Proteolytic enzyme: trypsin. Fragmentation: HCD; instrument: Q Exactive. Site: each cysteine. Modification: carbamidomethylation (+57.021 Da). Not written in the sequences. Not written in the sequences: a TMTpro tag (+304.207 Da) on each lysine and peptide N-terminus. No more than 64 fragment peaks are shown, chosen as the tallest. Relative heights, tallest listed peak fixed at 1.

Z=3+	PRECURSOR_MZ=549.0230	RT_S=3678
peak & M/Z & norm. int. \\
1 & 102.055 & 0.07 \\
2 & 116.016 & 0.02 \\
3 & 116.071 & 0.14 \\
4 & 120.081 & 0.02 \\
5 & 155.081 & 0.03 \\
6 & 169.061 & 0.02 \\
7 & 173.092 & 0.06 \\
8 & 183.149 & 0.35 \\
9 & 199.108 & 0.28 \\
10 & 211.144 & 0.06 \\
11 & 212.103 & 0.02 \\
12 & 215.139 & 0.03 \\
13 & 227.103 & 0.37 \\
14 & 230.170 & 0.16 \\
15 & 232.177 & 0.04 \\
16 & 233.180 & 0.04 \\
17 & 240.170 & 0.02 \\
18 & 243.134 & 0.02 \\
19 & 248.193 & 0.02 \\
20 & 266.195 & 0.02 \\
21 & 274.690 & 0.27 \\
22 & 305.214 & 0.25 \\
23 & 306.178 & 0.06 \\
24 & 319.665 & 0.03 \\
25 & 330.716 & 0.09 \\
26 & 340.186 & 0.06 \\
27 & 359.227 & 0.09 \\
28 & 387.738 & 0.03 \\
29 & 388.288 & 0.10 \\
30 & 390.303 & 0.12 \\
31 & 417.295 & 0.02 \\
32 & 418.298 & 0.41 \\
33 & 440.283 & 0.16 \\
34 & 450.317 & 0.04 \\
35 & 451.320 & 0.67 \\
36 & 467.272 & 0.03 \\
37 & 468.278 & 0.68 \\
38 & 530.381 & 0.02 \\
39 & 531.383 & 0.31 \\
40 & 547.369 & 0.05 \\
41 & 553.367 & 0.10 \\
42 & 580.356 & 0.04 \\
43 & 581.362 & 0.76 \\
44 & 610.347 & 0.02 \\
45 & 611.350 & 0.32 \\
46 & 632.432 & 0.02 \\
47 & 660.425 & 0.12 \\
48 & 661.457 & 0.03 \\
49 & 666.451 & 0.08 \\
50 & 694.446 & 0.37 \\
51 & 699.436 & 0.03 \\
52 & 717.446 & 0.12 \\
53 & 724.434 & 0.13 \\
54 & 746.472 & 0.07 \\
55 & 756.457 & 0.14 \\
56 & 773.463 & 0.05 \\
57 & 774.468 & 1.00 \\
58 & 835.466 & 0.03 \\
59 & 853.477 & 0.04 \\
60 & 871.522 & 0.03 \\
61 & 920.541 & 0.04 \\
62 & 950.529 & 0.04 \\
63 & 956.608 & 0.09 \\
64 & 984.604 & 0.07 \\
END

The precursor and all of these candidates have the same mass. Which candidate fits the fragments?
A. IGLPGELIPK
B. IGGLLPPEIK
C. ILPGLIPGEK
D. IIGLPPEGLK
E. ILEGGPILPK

It's E: ILEGGPILPK. Matched b and y ion counts: 6 for A, 2 for B, 4 for C, 3 for D and 10 for E.

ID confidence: 99%
Peak identities: immonium E at 102.06; internal GGP at 212.10; y2++ at 274.69; cleaved tag at 305.21; a1 at 390.30; b1 at 418.30; y1 at 451.32; b2 at 531.38; a3 at 632.43; b3 at 660.43; y3 at 661.46; b4-H2O at 699.44; b4 at 717.45; a5 at 746.47; b5-H2O at 756.46; b5 at 774.47; b6 at 871.52; a7 at 956.61; b7 at 984.60